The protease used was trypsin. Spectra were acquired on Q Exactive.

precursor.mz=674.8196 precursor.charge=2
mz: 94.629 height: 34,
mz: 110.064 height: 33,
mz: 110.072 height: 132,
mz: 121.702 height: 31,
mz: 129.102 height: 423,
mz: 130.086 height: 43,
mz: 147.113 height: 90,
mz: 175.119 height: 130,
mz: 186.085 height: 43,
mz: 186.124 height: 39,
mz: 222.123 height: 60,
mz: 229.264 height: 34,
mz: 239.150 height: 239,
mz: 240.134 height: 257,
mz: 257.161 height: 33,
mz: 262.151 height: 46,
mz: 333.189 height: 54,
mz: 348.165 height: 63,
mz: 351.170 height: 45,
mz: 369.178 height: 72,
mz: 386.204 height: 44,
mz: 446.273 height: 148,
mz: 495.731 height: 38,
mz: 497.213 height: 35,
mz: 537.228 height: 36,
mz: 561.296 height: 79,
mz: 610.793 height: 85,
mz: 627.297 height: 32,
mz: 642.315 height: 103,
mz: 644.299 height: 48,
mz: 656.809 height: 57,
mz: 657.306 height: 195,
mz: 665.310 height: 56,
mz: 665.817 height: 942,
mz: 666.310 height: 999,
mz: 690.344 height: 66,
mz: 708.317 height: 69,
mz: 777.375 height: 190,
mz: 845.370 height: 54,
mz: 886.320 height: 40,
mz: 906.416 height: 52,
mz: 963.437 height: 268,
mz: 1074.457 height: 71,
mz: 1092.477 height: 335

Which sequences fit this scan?
QKEGESEDLASR, confident

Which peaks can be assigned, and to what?
  175.119 y1
  262.151 y2
  333.189 y3
  446.273 y4
  561.296 y5
  690.344 y6
  777.375 y7
  906.416 y8
  963.437 y9
  1092.477 y10
  610.793 y11++
  257.161 b2
  386.204 b3
  239.150 b2-H2O
  240.134 b2-NH3
  369.178 b3-NH3
  665.817 precursor-H2O++
  666.310 precursor-NH3++

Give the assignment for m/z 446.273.
The ion y4 accounts for m/z 446.273: the last 4 residues (LASR), charge 1+.

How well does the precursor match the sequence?
m/z (calc) = 674.8206; error = -1.5 ppm.

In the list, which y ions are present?
y1, y2, y3, y4, y5, y6, y7, y8, y9, y10 and y11.